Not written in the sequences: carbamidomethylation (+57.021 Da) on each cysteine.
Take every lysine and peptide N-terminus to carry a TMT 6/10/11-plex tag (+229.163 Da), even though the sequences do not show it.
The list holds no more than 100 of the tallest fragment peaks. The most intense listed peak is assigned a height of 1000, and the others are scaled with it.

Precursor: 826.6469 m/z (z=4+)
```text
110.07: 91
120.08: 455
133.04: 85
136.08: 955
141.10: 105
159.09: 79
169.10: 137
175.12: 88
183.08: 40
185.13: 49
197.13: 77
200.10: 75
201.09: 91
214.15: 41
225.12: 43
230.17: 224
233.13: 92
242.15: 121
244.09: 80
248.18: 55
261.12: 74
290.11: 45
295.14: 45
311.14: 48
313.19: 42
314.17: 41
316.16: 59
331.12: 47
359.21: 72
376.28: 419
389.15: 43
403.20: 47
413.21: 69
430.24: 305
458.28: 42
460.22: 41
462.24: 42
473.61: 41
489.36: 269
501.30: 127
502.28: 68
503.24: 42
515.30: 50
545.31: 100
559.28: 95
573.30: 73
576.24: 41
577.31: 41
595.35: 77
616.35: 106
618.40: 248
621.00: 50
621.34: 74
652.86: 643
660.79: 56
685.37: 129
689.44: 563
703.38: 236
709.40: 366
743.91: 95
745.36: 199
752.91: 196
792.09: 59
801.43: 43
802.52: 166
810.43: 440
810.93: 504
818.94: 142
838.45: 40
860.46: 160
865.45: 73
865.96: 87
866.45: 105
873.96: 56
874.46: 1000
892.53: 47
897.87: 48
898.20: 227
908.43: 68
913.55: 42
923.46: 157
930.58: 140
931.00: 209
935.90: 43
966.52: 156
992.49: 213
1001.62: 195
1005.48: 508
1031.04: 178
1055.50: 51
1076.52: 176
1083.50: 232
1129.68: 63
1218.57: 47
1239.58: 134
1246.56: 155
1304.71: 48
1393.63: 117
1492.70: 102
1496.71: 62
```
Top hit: EVGTSYGCYFVPAFSGLYAPYWEPSAR
Est. probability: 99%
Could also be: n/a
PTMs: only the fixed ones
Calculated mass: 3302.5586 Da
Mass error: -0.0 ppm
Matched intensity: 37%
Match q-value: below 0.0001
Stretches of unproven order: P12-F14, S15-L17, P24-A26
Interpreted peaks:
- imm. Y, 136.08
- y8, 1005.48
- imm. F, 120.08
- y4, 430.24
- b5, 703.38
- b8, 1083.50
- intact tag, 230.17
- y6, 745.36
- y9, 1076.52
- b7, 923.46
- b9, 1246.56
- y10, 1239.58
- b5-H2O, 685.37
- b10, 1393.63
- b4, 616.35
- b6, 866.45
- b11, 1492.70
- y5, 559.28
- y1, 175.12
- imm. C(cam), 133.04
- imm. W, 159.09
- int PAFSGL, 573.30
- b1, 359.21
- y4-NH3, 413.21
- y7, 908.43
- y13, 1496.71
- y3-NH3, 316.16
- a8, 1055.50
- b3, 515.30
- a9, 1218.57
- int PAFS, 403.20
- y8 2+, 503.24
- b2, 458.28
- int PYWE, 576.24
- int PAFSG, 460.22
- a6, 838.45

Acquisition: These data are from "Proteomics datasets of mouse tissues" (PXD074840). The sample is from Mus musculus. Sample details: strain: C57BL/6N; sex: male and female mixed in TMT set. Enzyme used for proteolysis: trypsin. Run on Orbitrap Exploris 240, fragmented with HCD.